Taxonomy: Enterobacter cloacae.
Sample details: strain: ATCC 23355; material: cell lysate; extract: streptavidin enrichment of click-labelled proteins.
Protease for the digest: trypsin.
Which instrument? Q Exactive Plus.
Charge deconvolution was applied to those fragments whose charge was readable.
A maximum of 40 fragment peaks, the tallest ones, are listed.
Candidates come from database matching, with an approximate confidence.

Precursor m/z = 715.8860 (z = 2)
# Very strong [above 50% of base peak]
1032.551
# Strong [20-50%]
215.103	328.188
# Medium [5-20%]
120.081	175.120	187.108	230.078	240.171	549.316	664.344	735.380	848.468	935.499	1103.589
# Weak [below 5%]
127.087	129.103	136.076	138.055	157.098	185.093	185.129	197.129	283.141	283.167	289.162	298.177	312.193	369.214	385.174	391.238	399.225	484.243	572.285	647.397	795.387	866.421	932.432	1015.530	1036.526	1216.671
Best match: DVLAPSLADFLNR
Probability correct: 0.99
Mass error: +0.6 ppm
Share of listed intensity explained: 84%
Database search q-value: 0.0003
Taxon: Enterobacter cloacae
Observed mass: 1429.757 Da
Residues whose order the peaks leave open: D1-V2, F10-L11
Assigned peaks: Imm-F (120.081), PS-CO internal (157.098), y1+ (175.120), PS internal (185.093), LA internal (185.129), a2+ (187.108), b2+ (215.103), y2+ (289.162), PSL internal (298.177), b3+ (328.188), LAPS internal (369.214), b4+ (399.225), PSLAD internal (484.243), y4+ (549.316), y5+ (664.344), y6+ (735.380), y7+ (848.468), y8+ (935.499), y9-NH3+ (1015.530), y9+ (1032.551), y10+ (1103.589), y11+ (1216.671)